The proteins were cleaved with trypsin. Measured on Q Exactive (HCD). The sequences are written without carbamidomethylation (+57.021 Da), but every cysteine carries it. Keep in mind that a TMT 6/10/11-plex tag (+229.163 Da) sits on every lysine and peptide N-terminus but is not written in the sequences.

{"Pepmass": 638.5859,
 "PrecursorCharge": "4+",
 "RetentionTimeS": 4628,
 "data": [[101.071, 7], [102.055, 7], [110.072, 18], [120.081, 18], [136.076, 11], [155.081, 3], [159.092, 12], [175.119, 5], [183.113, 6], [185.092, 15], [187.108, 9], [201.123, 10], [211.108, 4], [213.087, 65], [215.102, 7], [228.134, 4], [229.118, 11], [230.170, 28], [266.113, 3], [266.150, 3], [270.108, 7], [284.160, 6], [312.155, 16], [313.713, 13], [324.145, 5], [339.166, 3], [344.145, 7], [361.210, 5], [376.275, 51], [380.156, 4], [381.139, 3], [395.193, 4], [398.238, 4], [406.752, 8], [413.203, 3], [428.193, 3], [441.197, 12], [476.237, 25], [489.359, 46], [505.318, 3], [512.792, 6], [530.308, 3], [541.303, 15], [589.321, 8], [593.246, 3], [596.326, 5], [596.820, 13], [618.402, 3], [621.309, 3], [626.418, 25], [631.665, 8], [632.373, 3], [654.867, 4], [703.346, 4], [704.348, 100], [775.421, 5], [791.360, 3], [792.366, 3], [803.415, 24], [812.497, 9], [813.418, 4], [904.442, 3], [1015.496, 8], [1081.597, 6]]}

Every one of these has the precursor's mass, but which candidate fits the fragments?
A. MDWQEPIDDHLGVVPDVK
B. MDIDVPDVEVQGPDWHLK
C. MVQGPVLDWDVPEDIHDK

Which one? B, MDIDVPDVEVQGPDWHLK. Match counts for b and y ions: 3 for A, 16 for B and 2 for C.

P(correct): 0.99
Peak assignments: 704.348 b4, 213.087 int PD, 376.275 y1, 489.359 y2, 230.170 tag ion, 476.237 b2, 626.418 y3, 803.415 b5, 110.072 Imm-H, 312.155 int DVP, 185.092 int PD-CO, 541.303 y7^2, 313.713 y3^2, 596.820 y8-NH3^2, 159.092 Imm-W, 441.197 int PDVE, 229.118 int DI, 201.123 int DI-CO, 187.108 int DV-CO, 812.497 y4, 589.321 b3, 1015.496 b7, 406.752 y4^2, 270.108 int GPD, 101.071 Imm-Q, 344.145 int DID, 215.102 int DV, 102.055 Imm-E, 1081.597 y7, 512.792 y6^2, 361.210 b1, 324.145 int WH, 596.326 y8-H2O^2, 775.421 a5, 654.867 y9^2, 398.238 y4-NH3^2, 228.134 int VQ, 155.081 int GP